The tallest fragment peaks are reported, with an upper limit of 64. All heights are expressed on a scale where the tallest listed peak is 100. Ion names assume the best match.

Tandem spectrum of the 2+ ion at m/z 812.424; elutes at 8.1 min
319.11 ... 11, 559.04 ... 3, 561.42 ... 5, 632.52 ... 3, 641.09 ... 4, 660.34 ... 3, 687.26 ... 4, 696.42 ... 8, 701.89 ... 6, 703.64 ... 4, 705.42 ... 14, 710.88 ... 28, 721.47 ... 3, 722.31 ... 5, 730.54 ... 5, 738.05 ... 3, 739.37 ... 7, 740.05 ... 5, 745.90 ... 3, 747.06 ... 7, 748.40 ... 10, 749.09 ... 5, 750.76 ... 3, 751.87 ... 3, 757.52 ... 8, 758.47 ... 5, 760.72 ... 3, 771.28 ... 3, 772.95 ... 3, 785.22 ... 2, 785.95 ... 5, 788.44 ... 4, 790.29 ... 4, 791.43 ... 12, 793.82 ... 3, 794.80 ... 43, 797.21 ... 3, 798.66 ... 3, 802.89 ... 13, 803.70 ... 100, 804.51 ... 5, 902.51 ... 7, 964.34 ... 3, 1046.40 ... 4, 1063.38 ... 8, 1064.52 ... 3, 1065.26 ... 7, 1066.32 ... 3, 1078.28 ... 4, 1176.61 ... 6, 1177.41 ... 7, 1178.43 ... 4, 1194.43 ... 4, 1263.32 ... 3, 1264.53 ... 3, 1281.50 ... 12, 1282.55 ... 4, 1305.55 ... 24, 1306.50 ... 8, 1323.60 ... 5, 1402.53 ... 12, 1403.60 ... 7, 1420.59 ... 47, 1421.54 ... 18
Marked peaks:
* 803.70 = prec-H2O 2+
* 1420.59 = b12
* 710.88 = b12 2+
* 1305.55 = b11
* 1421.54 = b12 isotope
* 705.42 = y12 2+ or b6-NH3
* 1281.50 = y11
* 1402.53 = b12-H2O
* 319.11 = y3
* 1063.38 = b9
* 1306.50 = b11 isotope
* 902.51 = y8
* 722.31 = b6
* 1194.43 = y10
* 1046.40 = b9-NH3
* 788.44 = y7
* 1282.55 = y11 isotope
* 1064.52 = b9 isotope
* 964.34 = b8
* 559.04 = b5
* 771.28 = y7-NH3
* 660.34 = y6
Assignment: ITKSEYNQVNKN[+0.9840]GK
Confidence: confident, 98%
Modifications: deamidation on N12 | Molecular formula: C69H114N20O25 | Monoisotopic mass: 1622.8264 Da | Matched intensity: 57% | Backbone bonds with an ion: 9 of 13 | Protein: Lipoprotein, FMN-binding protein (lp_1070, F9UMN8) | Species: Lactiplantibacillus plantarum | Observed mass: 1622.833 Da | Stretches of unproven order: I1-K3, N10-K11, G13-K14

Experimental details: Source species: Lactiplantibacillus plantarum WCFS1. Experimental condition: strain: WCFS1; material: culture supernatant proteins; medium: chemically defined medium; extract: TCA precipitation, SDS-PAGE gel slices; genotype: lgt deletion mutant; fraction: gel slice 5. The digesting enzyme was trypsin. Peptides were fragmented with CID and the spectra were recorded on LTQ Orbitrap. Fragment tolerance: 0.5 m/z.